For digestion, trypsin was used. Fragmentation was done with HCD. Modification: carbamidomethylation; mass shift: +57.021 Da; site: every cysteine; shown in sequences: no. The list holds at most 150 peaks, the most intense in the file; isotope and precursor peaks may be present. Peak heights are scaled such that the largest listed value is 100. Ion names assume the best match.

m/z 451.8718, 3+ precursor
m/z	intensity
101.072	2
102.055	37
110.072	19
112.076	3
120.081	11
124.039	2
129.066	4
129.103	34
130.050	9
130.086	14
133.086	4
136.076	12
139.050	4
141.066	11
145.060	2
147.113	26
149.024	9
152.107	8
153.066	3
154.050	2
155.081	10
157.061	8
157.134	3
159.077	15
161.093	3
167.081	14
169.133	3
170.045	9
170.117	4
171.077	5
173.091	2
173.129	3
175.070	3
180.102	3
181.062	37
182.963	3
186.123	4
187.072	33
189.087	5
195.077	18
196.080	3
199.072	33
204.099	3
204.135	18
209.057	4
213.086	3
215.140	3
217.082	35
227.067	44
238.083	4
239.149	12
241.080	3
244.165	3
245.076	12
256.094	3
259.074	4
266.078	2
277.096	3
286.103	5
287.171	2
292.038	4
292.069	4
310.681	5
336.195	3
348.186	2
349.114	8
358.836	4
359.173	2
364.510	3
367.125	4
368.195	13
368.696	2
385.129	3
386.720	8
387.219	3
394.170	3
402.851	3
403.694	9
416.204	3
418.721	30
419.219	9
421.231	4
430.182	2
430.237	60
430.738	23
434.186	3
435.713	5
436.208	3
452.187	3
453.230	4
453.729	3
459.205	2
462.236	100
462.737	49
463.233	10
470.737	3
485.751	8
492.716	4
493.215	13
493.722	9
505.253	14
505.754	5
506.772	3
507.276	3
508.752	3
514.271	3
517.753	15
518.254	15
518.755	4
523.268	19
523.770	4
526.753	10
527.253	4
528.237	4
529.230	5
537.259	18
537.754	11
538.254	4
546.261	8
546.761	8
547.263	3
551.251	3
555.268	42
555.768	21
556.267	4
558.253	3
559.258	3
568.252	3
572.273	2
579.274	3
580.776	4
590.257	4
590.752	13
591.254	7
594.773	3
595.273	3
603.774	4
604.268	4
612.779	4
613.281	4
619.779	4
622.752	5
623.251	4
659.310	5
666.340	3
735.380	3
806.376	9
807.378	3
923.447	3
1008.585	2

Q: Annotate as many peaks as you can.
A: 462.24: y8(2+), 430.24: y8-CH4SO(2+), 462.74: y8(2+) 13C, 227.07: b2-H2O, 555.27: y10(2+), 102.06: a1, 217.08: a2, 129.10: y1-H2O, 418.72: y7(2+), 147.11: y1, 430.74: y8-CH4SO(2+) 13C, 555.77: y10(2+) 13C, 523.27: y10-CH4SO(2+), 204.14: y2, 518.25: y9-H2O(2+) 13C, 517.75: y9-H2O(2+), 130.09: y1-NH3, 368.20: y6(2+), 493.22: b9-H2O(2+), 245.08: b2, 526.75: y9(2+), 419.22: y7(2+) 13C, 546.76: y10-NH3(2+), 546.26: y10-H2O(2+), 386.72: y7-CH4SO(2+), 310.68: y5(2+), 523.77: y10-CH4SO(2+) 13C, 603.77: y11-H2O(2+), 604.27: y11-NH3(2+), 556.27: y10(2+) 13C2, 527.25: y9(2+) 13C, 186.12: y2-H2O, 613.28: y11(2+) 13C, 612.78: y11(2+), 518.76: y9-H2O(2+) 13C2, 387.22: y7-CH4SO(2+) 13C, 735.38: y6, 923.45: y8, 547.26: y10-NH3(2+) 13C, 336.20: y6-CH4SO(2+), 368.70: y6(2+) 13C, 287.17: y3-CH4SO

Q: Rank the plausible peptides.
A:
* EDGESTDRLM(ox)GK: 99%

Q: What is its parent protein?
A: Breakpoint cluster region protein (BCR, P11274), residues 989 to 1000.